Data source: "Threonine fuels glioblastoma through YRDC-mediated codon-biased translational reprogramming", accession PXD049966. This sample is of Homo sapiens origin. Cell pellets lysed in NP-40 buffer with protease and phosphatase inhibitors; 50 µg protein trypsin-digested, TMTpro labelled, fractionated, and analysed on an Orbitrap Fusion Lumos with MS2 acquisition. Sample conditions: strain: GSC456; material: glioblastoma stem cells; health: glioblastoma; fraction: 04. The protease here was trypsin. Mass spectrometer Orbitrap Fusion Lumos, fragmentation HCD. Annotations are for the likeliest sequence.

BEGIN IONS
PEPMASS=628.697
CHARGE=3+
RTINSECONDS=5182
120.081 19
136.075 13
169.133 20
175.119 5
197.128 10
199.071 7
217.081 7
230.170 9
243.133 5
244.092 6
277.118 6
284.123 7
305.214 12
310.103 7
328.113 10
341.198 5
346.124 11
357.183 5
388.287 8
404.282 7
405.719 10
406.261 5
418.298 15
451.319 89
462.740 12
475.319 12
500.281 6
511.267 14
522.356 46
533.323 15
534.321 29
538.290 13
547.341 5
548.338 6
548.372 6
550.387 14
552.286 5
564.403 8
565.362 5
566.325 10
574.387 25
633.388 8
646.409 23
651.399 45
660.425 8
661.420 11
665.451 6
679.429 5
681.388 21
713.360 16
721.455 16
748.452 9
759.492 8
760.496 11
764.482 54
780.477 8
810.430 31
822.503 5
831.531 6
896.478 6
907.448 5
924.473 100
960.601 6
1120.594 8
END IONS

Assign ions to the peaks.
120.081: imm(F), 169.133: int PV-CO, 197.128: int PV, 243.133: int LE, 244.092: int EN, 277.118: int FE, 305.214: whole tag, 406.261: b_1, 451.319: y_1, 522.356: y_2, 534.321: b_2, 633.388: y_3-H2O, 651.399: y_3, 681.388: b_3, 764.482: y_4, 810.430: b_4, 896.478: a_5, 907.448: b_5-NH3, 924.473: b_5, 960.601: y_6, 1120.594: b_7

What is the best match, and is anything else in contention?
[TMTpro]-TQFENPVLEAK[TMTpro] (confidence 99%)

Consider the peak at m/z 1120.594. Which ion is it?
The m/z 1120.594 peak is b_7, meaning the first 7 residues (TQFENPV), charge 1+.

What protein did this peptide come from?
Membrane-associated guanylate kinase, WW and PDZ domain-containing protein 2 (MAGI2, Q86UL8), residues 374 to 384.

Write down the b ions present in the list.
b1, b2, b3, b4, b5 and b7.

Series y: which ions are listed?
y1, y2, y3, y4 and y6.